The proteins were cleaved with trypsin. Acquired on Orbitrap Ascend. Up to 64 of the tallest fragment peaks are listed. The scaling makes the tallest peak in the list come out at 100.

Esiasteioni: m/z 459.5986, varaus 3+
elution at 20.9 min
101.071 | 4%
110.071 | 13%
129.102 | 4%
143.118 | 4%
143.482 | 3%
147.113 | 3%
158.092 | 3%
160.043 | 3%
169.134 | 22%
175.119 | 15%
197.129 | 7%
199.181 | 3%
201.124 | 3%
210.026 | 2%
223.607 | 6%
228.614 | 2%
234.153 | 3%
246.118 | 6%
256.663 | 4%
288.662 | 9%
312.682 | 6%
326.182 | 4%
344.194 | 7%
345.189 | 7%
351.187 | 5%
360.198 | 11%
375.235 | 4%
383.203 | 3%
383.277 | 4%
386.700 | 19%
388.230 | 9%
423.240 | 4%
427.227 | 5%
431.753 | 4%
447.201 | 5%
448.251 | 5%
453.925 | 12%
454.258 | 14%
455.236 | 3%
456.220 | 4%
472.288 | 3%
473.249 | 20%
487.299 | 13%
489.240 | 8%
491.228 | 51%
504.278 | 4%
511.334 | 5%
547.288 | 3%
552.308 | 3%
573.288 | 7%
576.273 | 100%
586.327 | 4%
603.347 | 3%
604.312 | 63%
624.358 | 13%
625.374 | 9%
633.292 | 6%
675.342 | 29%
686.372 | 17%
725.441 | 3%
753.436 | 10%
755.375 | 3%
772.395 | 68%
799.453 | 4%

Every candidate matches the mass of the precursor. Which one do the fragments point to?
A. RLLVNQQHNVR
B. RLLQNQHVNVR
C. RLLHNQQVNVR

Choice B, RLLQNQHVNVR.

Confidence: 99%
Fragment assignments: immonium Q = 101.07, immonium H = 110.07, y1-NH3 = 158.09, y1 = 175.12, y5^2 = 312.68, b3 = 383.28, y3 = 388.23, precursor-NH3^3 = 453.93, precursor-NH3^3 M+1 = 454.26, y4 = 487.30, b4 = 511.33, b9^2 = 552.31, y5 = 624.36, b5 = 625.37, a6 = 725.44, b6 = 753.44